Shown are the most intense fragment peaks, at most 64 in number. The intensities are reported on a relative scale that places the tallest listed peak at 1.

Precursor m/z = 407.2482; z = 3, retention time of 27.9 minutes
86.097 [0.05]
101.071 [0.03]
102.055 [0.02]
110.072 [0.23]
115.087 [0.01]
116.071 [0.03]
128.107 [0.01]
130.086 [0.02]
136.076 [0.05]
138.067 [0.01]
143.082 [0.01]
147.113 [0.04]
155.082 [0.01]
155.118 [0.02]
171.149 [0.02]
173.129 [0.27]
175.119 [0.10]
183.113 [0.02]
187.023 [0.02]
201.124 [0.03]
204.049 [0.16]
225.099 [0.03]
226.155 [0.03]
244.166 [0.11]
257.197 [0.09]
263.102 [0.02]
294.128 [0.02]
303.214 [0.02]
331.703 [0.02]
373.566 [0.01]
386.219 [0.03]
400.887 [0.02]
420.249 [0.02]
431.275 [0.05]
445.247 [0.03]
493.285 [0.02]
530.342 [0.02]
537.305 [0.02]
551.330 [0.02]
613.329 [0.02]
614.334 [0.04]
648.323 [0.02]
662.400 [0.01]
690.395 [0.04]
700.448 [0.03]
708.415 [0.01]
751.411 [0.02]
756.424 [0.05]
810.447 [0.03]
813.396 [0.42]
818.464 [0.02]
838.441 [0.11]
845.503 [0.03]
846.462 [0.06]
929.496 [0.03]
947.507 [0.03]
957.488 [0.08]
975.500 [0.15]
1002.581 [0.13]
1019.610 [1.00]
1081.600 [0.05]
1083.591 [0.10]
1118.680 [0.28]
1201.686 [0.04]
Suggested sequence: TVYRGLVQKR (0.99)
Modified residues: none | Calculated monoisotopic mass: 1218.7197 Da | Error: +2.5 ppm | Intensity explained: 48% | Source protein: Surfeit locus protein 2 (SURF2, Q15527) | Protein's organism: Homo sapiens | Observed mass: 1218.723 Da
Peak identities:
86.10,immonium L/I
101.07,immonium Q
136.08,immonium Y
173.13,a2+
175.12,y1+
183.11,b2-H2O+
201.12,b2+
303.21,y2+
373.57,y9+++
431.28,y3+
530.34,y4+
551.33,y9-NH3++
662.40,a6+
690.40,b6+
700.45,y6+
1002.58,y8-NH3+
1019.61,y8+
1118.68,y9+

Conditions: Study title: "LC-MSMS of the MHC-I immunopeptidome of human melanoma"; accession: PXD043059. In terms of species, the sample is from Homo sapiens. Conditions of this sample: extract: MHC class I immunoprecipitated peptides. No enzymatic digestion preceded the measurement of these peptides. Which instrument? orbitrap.